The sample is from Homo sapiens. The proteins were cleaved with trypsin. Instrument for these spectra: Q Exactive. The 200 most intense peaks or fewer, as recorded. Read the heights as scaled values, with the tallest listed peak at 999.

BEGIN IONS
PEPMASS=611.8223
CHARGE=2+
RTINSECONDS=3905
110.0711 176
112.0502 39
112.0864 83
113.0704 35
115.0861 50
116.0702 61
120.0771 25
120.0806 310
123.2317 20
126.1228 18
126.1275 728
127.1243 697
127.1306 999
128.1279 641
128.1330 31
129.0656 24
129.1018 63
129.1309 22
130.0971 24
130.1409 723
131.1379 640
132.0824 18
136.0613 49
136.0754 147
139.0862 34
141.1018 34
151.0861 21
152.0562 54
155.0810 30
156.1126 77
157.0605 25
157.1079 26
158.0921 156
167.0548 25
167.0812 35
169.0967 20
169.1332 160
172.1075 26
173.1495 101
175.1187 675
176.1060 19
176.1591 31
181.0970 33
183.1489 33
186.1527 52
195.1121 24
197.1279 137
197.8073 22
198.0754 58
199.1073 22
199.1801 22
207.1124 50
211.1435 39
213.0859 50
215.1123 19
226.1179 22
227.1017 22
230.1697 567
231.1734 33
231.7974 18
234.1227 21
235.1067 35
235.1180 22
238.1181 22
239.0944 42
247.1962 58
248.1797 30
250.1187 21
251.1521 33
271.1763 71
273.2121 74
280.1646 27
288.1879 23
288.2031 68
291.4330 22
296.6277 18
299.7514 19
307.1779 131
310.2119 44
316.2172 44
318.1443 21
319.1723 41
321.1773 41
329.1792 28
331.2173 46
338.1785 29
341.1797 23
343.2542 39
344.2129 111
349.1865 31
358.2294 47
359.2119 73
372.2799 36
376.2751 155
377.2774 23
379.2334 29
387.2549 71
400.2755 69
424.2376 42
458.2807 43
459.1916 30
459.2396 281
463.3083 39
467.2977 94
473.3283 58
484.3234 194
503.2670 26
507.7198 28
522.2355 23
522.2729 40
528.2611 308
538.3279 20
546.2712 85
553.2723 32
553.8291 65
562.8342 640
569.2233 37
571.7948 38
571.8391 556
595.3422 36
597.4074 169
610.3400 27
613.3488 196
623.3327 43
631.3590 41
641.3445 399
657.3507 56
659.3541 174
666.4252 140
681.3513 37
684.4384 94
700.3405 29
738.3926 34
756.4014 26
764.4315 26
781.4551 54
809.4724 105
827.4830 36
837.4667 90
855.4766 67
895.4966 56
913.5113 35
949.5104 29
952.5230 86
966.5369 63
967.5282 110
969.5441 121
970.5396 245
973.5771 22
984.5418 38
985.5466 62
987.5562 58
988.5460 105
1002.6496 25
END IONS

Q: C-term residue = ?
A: Arginine, symbol R.

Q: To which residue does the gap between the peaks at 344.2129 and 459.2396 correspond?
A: Gap of 115.0267 observed, consistent with residue mass 115.0269 for aspartate (D).

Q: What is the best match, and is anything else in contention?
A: (tmt)-NDS(ph)LPVLR (99%)

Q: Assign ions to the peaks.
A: imm(R-NH3) (112.09), reporter ion (126.12), reporter ion (126.13), reporter ion (127.12), reporter ion (127.13), reporter ion (128.13), reporter ion (128.13), reporter ion (129.13), reporter ion (130.14), reporter ion (131.14), y1-H2O (157.11), y1-NH3 (158.09), y1 (175.12), whole tag (230.17), whole tag+i (231.17), y2-NH3 (271.18), y2 (288.20), internal-LPV (310.21), a1 (316.22), b1 (344.21), b2 (459.24), y4-NH3 (467.30), y4 (484.32), b3-H3PO4 (528.26), parent-H3PO4^2 (562.83), y5 (597.41), b4-H3PO4 (641.34), y6-H3PO4 (666.43), b5-H3PO4 (738.39), y7-H3PO4 (781.46), b6-H3PO4 (837.47)

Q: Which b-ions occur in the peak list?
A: b1 and b2.